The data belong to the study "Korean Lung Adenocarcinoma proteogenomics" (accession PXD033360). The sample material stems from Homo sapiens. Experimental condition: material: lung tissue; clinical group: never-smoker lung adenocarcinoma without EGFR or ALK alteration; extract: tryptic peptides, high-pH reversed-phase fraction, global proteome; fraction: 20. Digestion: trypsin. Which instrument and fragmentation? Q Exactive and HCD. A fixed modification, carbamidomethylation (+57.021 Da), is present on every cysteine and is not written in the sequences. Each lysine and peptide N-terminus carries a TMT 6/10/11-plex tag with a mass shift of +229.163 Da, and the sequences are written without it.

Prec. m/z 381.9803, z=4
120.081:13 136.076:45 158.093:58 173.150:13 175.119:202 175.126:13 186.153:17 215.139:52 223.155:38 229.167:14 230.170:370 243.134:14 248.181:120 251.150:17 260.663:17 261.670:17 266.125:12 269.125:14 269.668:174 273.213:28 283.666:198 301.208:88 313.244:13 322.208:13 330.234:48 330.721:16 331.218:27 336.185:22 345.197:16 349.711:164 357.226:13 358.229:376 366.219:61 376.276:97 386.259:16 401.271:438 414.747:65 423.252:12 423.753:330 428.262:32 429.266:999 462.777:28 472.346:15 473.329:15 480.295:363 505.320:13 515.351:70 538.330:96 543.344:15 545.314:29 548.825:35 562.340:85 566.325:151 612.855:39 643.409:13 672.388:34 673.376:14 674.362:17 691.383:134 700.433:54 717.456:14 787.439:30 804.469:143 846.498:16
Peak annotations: 175.119 y1 +R, 330.721 y4(2+) +GAK, 717.456 y5 +G, 846.498 y6 +Q[Deamidated], 423.753 y6(2+), 480.295 y7(2+) +L, 548.825 y8(2+) +H, 366.219 y8(3+), 612.855 y10(2+) +GA, 301.208 b1 +A, 358.229 b2 +G, 429.266 b3 +A, 566.325 b4 +H, 283.666 b4(2+), 158.093 y1-NH3, 515.351 y2-NH3, 643.409 y4-NH3, 322.208 y4-NH3(2+), 700.433 y5-NH3, 273.213 a1, 330.234 a2, 401.271 a3, 538.330 a4, 215.139 int LQ[Deamidated]-CO, 223.155 int HL-CO, 243.134 int LQ[Deamidated], 251.150 int HL, 266.125 int GAH, 543.344 int GGAK, 230.170 tag ion
Top hit: AGAHLQ[Deamidated]GGAKR (confidence 0.99)
Calculated monoisotopic mass: 1523.8938 Da
Precursor mass error: -1.1 ppm
Intensity explained: 74%
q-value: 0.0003
Taxon: Homo sapiens